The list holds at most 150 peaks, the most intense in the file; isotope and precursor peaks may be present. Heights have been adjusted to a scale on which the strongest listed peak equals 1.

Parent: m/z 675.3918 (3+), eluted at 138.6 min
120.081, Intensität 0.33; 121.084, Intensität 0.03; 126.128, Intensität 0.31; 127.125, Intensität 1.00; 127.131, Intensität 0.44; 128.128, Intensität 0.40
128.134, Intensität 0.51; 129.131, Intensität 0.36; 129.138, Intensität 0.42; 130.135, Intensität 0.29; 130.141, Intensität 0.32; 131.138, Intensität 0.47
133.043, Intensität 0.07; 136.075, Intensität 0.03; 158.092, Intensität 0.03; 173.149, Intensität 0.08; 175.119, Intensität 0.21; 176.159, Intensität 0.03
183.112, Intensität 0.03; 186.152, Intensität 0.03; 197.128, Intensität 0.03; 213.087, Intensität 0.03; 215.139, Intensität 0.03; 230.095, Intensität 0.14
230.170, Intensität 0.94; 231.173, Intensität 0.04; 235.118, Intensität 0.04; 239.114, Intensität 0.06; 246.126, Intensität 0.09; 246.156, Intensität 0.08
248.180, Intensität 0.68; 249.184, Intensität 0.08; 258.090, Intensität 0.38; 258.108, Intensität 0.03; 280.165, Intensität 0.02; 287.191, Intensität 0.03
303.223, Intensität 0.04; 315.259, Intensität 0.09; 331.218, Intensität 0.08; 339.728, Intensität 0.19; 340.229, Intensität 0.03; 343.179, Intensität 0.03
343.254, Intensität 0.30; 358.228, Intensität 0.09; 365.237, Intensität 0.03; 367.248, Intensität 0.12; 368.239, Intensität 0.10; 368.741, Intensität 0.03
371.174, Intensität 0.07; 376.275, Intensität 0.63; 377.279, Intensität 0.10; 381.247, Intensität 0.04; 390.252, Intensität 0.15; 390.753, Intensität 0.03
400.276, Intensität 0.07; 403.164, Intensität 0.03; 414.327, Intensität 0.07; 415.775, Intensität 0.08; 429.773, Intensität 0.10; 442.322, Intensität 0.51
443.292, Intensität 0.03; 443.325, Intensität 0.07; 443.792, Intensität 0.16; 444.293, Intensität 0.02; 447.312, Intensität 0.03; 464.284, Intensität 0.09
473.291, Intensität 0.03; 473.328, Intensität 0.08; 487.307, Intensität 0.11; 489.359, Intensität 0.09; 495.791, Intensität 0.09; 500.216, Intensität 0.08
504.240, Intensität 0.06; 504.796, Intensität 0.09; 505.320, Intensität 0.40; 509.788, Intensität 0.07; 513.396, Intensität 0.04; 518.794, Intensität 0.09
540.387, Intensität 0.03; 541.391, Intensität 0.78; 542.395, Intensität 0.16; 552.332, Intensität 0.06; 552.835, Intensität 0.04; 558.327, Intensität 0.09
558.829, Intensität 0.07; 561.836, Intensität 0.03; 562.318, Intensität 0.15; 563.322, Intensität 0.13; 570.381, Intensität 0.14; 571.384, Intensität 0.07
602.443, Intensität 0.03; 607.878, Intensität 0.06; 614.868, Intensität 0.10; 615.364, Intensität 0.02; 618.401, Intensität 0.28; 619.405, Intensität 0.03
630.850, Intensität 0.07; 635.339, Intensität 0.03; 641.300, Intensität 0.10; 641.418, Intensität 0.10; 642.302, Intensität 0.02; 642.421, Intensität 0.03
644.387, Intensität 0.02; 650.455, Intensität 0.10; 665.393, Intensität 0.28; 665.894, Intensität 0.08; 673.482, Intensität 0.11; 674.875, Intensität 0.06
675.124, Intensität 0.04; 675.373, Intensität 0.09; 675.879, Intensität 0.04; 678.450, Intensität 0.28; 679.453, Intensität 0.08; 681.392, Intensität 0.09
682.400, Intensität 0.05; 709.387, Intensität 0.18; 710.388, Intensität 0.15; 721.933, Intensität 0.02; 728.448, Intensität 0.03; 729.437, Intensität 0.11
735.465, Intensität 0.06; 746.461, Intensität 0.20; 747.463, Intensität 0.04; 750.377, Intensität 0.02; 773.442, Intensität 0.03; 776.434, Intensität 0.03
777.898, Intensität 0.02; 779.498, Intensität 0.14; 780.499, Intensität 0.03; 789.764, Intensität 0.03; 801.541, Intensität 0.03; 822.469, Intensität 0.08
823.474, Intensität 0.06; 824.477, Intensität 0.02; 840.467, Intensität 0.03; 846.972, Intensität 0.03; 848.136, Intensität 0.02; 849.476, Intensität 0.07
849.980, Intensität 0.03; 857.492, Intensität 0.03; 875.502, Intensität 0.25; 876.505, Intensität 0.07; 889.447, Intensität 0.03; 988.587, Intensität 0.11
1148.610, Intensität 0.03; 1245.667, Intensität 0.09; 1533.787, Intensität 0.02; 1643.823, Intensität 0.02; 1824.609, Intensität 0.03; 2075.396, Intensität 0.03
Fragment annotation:
y1+: 376.275
y2+: 505.320
y3+: 618.401
y4+: 746.461
y5+: 875.502
y6+: 988.587
y7+: 1148.610
y8+: 1245.667
b1+: 343.254
b2+: 442.322
b3+: 541.391
b4+: 678.450
b4++: 339.728
b5+: 779.498
b5++: 390.252
b7++: 518.794
y2-H2O+: 487.307
y4-H2O+: 728.448
y4-NH3+: 729.437
y5-H2O+: 857.492
b5-H2O++: 381.247
b6-H2O++: 429.773
b7-H2O++: 509.788
b9-H2O++: 630.850
a1+: 315.259
a2+: 414.327
a3+: 513.396
a4+: 650.455
int PC(cam)-CO: 230.095
int HT: 239.114
int PC(cam): 258.090
int EQ: 258.108
int PC(cam)I: 371.174
int C(cam)IE: 403.164
int PC(cam)IE: 500.216
Imm-C(cam): 133.043
intact tag: 230.170
reporter ion: 126.128
reporter ion: 127.125
reporter ion: 127.131
reporter ion: 128.128
reporter ion: 128.134
reporter ion: 129.131
reporter ion: 129.138
reporter ion: 130.135
reporter ion: 130.141
reporter ion: 131.138
intact tag isotope: 231.173
b4++ isotope: 340.229
y1+ isotope: 377.279
b5++ isotope: 390.753
b2+ isotope: 443.325
b3+ isotope: 542.395
y3+ isotope: 619.405
b4+ isotope: 679.453
y4+ isotope: 747.463
b5+ isotope: 780.499
y5+ isotope: 876.505
Top hit: (tmt)-IVVHTPC(cam)IEQLEK(tmt)
Est. probability: 99%
Formula: C85[13C]8H156N20[15N]2O25S | Mass error: -0.3 ppm | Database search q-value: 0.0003 | Protein match: Diacylglycerol kinase zeta (DGKZ, Q13574) | Location: 135-147 | Taxon: Homo sapiens | Residues whose order the peaks leave open: none

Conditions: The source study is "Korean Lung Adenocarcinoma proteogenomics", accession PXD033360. Sample organism: Homo sapiens. Sample conditions: material: lung tissue; clinical group: never-smoker lung adenocarcinoma without EGFR or ALK alteration; extract: tryptic peptides, high-pH reversed-phase fraction, global proteome; fraction: 5. Peptides were generated by digestion with trypsin. The spectra come from Q Exactive, and fragmentation was by HCD.